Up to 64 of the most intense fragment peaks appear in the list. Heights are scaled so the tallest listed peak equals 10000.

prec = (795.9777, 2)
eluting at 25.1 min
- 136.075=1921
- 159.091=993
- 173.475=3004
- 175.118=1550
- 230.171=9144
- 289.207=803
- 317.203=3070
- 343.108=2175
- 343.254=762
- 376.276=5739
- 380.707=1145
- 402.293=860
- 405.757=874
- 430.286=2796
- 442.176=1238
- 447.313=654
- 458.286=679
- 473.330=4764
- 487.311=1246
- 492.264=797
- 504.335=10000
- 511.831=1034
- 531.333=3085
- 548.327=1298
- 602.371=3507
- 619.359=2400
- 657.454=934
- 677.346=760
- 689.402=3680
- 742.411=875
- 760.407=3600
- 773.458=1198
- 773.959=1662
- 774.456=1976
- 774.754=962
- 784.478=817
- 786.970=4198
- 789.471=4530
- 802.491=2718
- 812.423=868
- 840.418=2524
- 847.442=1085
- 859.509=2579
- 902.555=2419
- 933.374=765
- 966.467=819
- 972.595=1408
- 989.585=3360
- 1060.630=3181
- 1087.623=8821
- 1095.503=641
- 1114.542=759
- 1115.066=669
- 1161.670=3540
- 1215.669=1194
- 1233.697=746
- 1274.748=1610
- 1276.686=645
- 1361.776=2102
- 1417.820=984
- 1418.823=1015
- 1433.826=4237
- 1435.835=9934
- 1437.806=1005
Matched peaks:
m/z 230.17: intact tag
m/z 289.21: a1
m/z 317.20: b1
m/z 376.28: y1
m/z 402.29: a2
m/z 430.29: b2
m/z 487.31: y2-NH3
m/z 504.34: y2
m/z 531.33: b3
m/z 602.37: b4
m/z 619.36: y3
m/z 689.40: b5
m/z 784.48: b6-H2O
m/z 786.97: precursor-H2O++
m/z 789.47: y5
m/z 802.49: b6
m/z 859.51: b7
m/z 902.56: y6
m/z 972.60: b8
m/z 989.59: y7
m/z 1060.63: y8
m/z 1087.62: b9
m/z 1161.67: y9
m/z 1215.67: b10
m/z 1274.75: y10
Shortlist:
- [TMT6plex]-SLTASLGLDQK[TMT6plex] - almost certain
PTMs: a TMT 6/10/11-plex tag on the N-terminus and a TMT 6/10/11-plex tag on K11 | Theoretical neutral mass: 1589.9394 Da | Precursor error: +0.9 ppm | Explained intensity: 58% | Taxon: Chlamydomonas reinhardtii | Neutral mass: 1589.941 Da | Residues whose order the peaks leave open: none

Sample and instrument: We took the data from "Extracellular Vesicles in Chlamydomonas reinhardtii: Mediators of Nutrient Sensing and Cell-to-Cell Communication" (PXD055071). Material from Chlamydomonas reinhardtii was analysed. The sample: material: extracellular vesicles from culture medium. Protease: trypsin. The spectra come from Orbitrap Fusion, and fragmentation was by HCD.